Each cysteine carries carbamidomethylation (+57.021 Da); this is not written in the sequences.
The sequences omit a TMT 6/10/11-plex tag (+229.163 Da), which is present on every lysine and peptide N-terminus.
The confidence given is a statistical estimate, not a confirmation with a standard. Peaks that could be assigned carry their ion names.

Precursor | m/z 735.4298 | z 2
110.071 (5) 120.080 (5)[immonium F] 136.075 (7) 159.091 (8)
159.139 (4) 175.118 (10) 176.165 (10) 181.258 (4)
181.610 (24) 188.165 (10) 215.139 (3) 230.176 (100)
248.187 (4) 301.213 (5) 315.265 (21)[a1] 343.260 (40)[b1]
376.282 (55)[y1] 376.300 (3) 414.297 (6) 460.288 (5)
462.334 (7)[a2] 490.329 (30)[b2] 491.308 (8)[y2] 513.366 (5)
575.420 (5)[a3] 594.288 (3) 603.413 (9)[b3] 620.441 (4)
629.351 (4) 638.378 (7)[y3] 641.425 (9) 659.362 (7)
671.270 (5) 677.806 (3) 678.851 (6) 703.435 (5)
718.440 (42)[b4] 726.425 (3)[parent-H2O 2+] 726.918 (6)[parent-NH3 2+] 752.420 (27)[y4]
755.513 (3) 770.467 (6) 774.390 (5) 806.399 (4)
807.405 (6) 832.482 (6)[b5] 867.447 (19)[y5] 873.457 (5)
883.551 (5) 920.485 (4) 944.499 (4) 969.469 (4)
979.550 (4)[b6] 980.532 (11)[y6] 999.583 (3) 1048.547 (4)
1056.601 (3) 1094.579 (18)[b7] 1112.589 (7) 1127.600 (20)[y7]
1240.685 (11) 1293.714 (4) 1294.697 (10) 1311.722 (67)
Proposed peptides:
1) LFIDNFDK 0.99
Calculated mass: 1468.8332 Da
Matched intensity: 45%
Bonds covered: 7 of 7
Source protein: Phosphoenolpyruvate carboxykinase (ATP) (pckA, Q8X733)
Organism: Escherichia coli

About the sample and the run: In terms of species, the sample is from Escherichia coli. Protease used: trypsin. Note that the data were acquired on Orbitrap Fusion with HCD fragmentation.